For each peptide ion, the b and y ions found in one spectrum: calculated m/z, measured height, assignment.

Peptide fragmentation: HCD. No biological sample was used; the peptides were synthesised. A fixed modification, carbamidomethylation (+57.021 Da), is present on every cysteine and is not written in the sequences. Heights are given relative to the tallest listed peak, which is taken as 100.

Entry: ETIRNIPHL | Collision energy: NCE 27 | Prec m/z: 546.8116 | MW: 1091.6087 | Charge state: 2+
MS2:
#1 231.098, 2 <b2>
#2 269.161, 15 <y2>
#3 364.208, 11 <b6^2>
#4 366.214, 64 <y3>
#5 412.735, 17 <b7^2>
#6 431.767, 3 <y7^2>
#7 481.264, 100 <b8^2>
#8 482.290, 9 <y8^2>
#9 593.341, 3 <y5>
#10 614.326, 8 <b5>
#11 727.410, 100 <b6>
#12 749.442, 3 <y6>
#13 824.462, 11 <b7>
#14 862.526, 2 <y7>
#15 961.521, 3 <b8>

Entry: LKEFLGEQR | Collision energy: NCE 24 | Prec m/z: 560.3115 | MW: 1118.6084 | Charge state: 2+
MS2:
#1 242.186, 36 <b2>
#2 303.178, 14 <y2>
#3 371.229, 14 <b3>
#4 489.242, 29 <y4>
#5 503.769, 36 <y8^2>
#6 602.326, 14 <y5>
#7 631.381, 14 <b5>
#8 749.394, 29 <y6>
#9 878.437, 100 <y7>

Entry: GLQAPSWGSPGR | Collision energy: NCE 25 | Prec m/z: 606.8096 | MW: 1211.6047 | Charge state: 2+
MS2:
#1 171.113, 9 <b2>
#2 299.171, 49 <b3>
#3 329.193, 8 <y3>
#4 370.208, 28 <b4>
#5 416.225, 3 <y4>
#6 422.209, 14 <y8^2>
#7 457.728, 7 <y9^2>
#8 467.261, 2 <b5>
#9 473.247, 13 <y5>
#10 521.757, 7 <y10^2>
#11 659.326, 5 <y6>
#12 740.373, 2 <b7>
#13 746.358, 4 <y7>
#14 843.411, 100 <y8>
#15 884.426, 2 <b9>
#16 914.448, 28 <y9>
#17 1042.506, 4 <y10>